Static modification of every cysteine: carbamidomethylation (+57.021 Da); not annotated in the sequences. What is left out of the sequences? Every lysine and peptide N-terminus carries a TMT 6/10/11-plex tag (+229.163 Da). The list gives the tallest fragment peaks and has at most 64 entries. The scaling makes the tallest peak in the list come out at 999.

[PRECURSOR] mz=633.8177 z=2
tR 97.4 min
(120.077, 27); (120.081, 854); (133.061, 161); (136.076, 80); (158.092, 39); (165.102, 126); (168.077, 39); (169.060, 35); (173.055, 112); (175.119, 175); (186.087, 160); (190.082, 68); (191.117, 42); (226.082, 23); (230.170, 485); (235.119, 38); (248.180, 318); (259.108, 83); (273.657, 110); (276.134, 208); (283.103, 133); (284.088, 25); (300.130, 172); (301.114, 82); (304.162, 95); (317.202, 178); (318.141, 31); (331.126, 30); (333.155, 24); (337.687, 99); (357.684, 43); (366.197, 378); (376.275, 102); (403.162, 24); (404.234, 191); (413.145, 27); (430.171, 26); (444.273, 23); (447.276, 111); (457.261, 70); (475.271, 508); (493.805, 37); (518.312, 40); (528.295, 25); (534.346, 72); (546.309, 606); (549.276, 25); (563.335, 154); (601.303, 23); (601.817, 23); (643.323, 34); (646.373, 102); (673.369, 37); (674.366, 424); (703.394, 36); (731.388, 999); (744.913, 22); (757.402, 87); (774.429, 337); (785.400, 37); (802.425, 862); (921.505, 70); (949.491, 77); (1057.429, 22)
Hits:
#1 SSAAQGAFQGN (0.99)
Formula: C50[13C]4H84N15[15N]O19
Theoretical neutral mass: 1265.6203 Da
Precursor mass error: +0.4 ppm
Intensity explained: 73%
Bond coverage: 10 of 10
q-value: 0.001
Neutral mass: 1265.621 Da
Termini: one end was not made by the enzyme
Order not fixed by the main ion series: none
Peak labels: immonium F at 120.081; y1 at 133.061; internal QG-CO at 158.092; y2-NH3 at 173.055; internal QG at 186.087; y2 at 190.082; cleaved tag at 230.170; internal FQ at 276.134; y3-H2O at 300.130; y3-NH3 at 301.114; b1 at 317.202; y3 at 318.141; internal FQG at 333.155; b2 at 404.234; a3 at 447.276; b3-H2O at 457.261; b3 at 475.271; a4 at 518.312; b4-H2O at 528.295; b4 at 546.309; a5 at 646.373; b5 at 674.366; a6 at 703.394; b6 at 731.388; a7 at 774.429; b7-NH3 at 785.400; b7 at 802.425; a8 at 921.505; b8 at 949.491

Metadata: In terms of species, the sample is from Homo sapiens. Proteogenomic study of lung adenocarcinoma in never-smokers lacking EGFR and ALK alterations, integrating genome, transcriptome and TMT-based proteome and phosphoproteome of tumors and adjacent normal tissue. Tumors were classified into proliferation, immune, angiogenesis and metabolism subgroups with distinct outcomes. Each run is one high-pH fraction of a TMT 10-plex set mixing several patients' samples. Experimental condition: material: lung tissue; clinical group: never-smoker lung adenocarcinoma without EGFR or ALK alteration; extract: tryptic peptides, high-pH reversed-phase fraction, global proteome; fraction: 2. The digest was prepared with trypsin. Instrument and fragmentation method: Q Exactive, HCD.